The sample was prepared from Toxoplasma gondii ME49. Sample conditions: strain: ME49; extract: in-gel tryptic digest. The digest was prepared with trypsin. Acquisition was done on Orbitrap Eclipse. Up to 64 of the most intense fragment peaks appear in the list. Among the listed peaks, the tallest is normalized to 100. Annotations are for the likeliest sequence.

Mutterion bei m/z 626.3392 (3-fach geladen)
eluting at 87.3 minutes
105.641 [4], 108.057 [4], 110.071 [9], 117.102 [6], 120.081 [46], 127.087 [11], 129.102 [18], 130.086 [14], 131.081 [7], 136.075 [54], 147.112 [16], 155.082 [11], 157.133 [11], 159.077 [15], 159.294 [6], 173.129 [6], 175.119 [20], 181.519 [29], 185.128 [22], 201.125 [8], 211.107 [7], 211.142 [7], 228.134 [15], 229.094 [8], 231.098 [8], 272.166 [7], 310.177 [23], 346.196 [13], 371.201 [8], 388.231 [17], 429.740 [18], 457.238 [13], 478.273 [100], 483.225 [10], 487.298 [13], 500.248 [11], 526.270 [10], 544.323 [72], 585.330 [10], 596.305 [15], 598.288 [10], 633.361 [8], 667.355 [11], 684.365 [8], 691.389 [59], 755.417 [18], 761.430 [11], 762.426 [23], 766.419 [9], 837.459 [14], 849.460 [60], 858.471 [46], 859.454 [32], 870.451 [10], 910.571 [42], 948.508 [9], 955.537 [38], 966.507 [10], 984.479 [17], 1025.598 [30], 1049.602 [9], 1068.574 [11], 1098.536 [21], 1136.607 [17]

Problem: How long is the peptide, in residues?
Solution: 18 residues long.

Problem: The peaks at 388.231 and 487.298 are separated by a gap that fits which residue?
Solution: The difference is 99.067, which corresponds to valine (V), residue mass 99.068.

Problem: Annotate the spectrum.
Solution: {"y1": 175.119, "y3": 388.231, "y4": 487.298, "y5": 544.323, "y6": 691.389, "y6^2": 346.196, "y7": 762.426, "y8": 849.460, "y11": 1136.607, "b2": 159.077, "b3": 272.166, "b5": 500.248, "y3-NH3": 371.201, "b5-NH3": 483.225, "b6-NH3": 596.305, "b11-NH3": 1098.536, "a2": 131.081, "imm F": 120.081}

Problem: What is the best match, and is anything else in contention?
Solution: SALNNLQSTVSAFGVVNR, high, 90%